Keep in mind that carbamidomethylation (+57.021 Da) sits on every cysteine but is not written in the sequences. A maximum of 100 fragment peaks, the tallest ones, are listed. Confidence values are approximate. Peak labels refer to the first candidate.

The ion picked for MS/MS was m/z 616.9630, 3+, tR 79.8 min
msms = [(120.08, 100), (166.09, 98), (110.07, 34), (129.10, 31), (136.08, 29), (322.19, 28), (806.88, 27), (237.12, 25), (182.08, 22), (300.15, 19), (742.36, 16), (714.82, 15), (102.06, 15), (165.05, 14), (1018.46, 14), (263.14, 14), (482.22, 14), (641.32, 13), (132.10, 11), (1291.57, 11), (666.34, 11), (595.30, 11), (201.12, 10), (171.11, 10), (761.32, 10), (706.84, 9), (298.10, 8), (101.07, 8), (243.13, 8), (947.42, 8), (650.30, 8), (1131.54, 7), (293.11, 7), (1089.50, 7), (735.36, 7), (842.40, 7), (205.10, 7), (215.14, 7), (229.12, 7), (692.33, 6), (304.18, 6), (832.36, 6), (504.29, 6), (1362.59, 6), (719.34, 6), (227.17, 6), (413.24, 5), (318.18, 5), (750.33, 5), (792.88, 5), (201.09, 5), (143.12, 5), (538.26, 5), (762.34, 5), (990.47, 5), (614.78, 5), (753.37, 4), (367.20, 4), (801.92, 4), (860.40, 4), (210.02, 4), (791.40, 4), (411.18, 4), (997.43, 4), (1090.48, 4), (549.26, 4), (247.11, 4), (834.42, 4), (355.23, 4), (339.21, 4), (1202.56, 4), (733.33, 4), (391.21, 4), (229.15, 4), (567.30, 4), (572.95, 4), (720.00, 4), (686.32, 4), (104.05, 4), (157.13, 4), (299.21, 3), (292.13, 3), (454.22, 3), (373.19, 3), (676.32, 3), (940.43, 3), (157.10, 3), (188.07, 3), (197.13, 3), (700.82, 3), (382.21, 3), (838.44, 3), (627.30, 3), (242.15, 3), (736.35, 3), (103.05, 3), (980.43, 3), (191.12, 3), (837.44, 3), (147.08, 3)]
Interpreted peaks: 166.09 is y1 +F | 237.12 is y2 +A | 997.43 is y9 | 322.19 is b3 +ALH | 482.22 is b4 +C | 595.30 is b5 +I | 666.34 is b6 +A | 753.37 is b7 +S | 641.32 is b12^2 | 706.84 is b13^2 +M | 742.36 is b14^2 +A | 806.88 is b15^2 +E | 842.40 is b16^2 +A | 304.18 is b3-H2O | 735.36 is b7-H2O | 157.13 is a2 | 454.22 is a4 | 567.30 is a5 | 129.10 is int(VG-CO) | 157.10 is int(VG) | 201.09 is int(AE) | 298.10 is int(HC) | 411.18 is int(LHC) | 102.06 is imm(E) | 104.05 is imm(M) | 110.07 is imm(H) | 120.08 is imm(F)
Top candidate: ALHCIASVGSREMAEAF
Estimated probability: 0.99
Mods: only the fixed ones | Formula: C78H125N23O25S2 | Calculated monoisotopic mass: 1847.8658 Da | Precursor error: +0.7 ppm | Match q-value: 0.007 | Protein match: AP-2 complex subunit alpha-2 (AP2A2, O94973) | Residues: 131-147 | Order not shown by the fragments: A1-H3, G9-E12

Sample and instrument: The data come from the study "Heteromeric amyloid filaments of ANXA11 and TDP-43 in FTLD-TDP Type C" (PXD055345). The sample was taken from Homo sapiens. Sample details: material: prefrontal cortex, sarkosyl-insoluble filament extract; clinical group: FTLD-TDP type C; extract: sarkosyl-insoluble, chymotrypsin digest; fraction: 4. Protein cleavage by chymotrypsin. Instrument = Q Exactive Plus; fragmentation = HCD.